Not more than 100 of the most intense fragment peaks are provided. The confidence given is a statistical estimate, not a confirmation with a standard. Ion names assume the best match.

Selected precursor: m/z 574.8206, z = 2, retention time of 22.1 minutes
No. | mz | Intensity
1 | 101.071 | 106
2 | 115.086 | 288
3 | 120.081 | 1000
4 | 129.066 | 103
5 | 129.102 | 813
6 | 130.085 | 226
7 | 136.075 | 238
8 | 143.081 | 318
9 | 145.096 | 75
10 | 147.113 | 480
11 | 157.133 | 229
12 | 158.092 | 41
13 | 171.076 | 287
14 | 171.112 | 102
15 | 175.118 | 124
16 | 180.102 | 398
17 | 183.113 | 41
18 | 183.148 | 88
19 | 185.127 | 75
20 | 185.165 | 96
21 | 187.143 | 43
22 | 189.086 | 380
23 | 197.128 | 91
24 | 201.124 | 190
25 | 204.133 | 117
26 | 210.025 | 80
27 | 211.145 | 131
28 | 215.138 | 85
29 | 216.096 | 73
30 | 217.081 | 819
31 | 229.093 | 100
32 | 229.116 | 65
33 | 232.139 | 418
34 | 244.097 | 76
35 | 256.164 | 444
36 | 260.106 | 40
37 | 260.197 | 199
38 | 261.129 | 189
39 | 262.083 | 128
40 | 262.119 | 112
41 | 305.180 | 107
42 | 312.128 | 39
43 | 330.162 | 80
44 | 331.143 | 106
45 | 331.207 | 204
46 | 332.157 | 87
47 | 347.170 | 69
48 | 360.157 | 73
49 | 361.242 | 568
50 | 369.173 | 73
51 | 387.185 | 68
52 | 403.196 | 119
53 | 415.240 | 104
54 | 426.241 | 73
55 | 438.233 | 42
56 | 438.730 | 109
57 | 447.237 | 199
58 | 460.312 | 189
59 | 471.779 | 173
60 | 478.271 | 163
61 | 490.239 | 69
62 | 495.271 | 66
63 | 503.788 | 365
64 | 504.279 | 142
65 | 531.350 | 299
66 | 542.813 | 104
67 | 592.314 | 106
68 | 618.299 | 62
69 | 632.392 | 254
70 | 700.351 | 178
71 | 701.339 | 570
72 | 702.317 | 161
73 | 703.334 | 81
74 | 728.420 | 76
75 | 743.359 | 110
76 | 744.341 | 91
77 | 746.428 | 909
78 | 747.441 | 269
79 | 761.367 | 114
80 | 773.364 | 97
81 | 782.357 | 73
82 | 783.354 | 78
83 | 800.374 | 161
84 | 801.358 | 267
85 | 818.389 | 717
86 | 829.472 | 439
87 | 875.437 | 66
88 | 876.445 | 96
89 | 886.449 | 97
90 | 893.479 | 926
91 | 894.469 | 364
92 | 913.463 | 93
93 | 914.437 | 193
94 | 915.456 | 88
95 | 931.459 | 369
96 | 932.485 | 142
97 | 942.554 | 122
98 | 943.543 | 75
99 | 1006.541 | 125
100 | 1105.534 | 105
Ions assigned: 115.086: a2; 129.102: y1-H2O; 130.085: y1-NH3; 143.081: b2; 147.113: y1; 256.164: b3; 260.197: y2; 361.242: y3; 403.196: b4; 415.240: y8-CH4SO++; 438.233: y8-H2O++; 438.730: y8-NH3++; 447.237: y8++; 460.312: y4; 495.271: y9-NH3++; 503.788: y9++; 531.350: y5; 618.299: b6; 632.392: y6; 728.420: y7-H2O; 746.428: y7; 829.472: y8-CH4SO; 876.445: y8-NH3; 893.479: y8; 942.554: y9-CH4SO; 1006.541: y9
Potential peptides:
  AAIM(ox)NTAVTLK (99%)
Formula: C49H89N13O16S; Precursor mass error: -0.4 ppm; Matched intensity: 39%; Cleavages seen: 9 of 10; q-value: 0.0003; Protein match: Minor extracellular protease Vpr (vpr, P29141); Taxon: Bacillus subtilis; Measured neutral mass: 1147.627 Da; Order taken from the database: none

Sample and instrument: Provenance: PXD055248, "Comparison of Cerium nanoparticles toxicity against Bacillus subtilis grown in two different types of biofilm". The sample derives from Bacillus subtilis. Conditions of this sample: strain: NCIB3610. Enzyme: trypsin. The peptides were measured on Q Exactive.